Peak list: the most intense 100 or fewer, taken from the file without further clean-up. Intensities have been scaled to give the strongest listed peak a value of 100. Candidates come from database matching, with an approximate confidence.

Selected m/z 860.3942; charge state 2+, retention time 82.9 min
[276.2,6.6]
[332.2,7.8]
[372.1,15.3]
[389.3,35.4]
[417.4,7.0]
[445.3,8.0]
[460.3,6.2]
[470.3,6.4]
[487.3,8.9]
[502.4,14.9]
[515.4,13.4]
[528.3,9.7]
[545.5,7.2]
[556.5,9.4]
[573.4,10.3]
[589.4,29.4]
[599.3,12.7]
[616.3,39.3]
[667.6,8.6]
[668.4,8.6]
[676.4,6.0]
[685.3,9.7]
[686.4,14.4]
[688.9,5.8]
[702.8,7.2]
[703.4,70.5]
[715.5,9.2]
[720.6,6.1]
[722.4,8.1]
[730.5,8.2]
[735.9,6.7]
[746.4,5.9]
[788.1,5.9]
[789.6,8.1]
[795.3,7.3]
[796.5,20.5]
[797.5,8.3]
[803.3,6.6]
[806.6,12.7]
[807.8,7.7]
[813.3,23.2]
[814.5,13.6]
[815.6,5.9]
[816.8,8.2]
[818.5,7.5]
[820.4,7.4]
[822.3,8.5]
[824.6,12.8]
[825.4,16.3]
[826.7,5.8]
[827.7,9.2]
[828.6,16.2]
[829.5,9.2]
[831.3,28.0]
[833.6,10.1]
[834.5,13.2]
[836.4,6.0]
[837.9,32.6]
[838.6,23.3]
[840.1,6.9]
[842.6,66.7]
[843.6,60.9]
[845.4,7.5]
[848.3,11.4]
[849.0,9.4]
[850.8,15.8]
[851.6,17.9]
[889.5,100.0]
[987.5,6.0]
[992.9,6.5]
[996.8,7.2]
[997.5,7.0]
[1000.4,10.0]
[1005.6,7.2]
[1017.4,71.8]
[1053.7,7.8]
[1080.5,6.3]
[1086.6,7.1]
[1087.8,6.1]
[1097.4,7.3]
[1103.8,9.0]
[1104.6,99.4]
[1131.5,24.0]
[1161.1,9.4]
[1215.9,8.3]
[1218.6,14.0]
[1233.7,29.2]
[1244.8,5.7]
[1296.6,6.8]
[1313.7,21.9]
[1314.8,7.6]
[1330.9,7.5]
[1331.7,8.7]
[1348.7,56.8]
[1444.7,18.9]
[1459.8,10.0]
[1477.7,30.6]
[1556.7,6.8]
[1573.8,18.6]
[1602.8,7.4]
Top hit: [+57.0215]-ANEDESQWNSLLEK [70%]
Observed mass: 1718.774 Da
Fragment assignments:
276.2	y2
372.1	b3
389.3	y3
445.3	y7^2
470.3	b4-NH3
487.3	b4
502.4	y4
589.4	y5
599.3	b5-NH3
616.3	b5
685.3	b6-H2O
686.4	y6-NH3
703.4	y6
796.5	y13^2
803.3	a7
813.3	b7-H2O
814.5	b7-H2O 13C
831.3	b7
851.6	precursor-H2O^2
889.5	y7
1000.4	b8-NH3
1017.4	b8 or y8
1086.6	y9-H2O
1087.8	y9-H2O 13C
1104.6	y9
1131.5	b9
1218.6	b10
1233.7	y10
1331.7	b11 or y11-NH3
1348.7	y11
1444.7	b12
1477.7	y12
1556.7	b13-NH3
1573.8	b13

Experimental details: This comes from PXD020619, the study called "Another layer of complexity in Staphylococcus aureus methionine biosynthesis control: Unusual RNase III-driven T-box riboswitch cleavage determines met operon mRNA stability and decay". Taxonomy: Staphylococcus aureus subsp. aureus str. Newman. Sample conditions: strain: Newman; material: cells; medium: chemically defined medium without methionine; treatment: methionine addition after methionine deprivation; dose: 10 mM methionine; time: 60 min after methionine addition; method: Orbitrap Elite, label-free. For digestion, trypsin was used. The fragmentation method was CID. Fragment masses are of low resolution, good to about 0.5 m/z.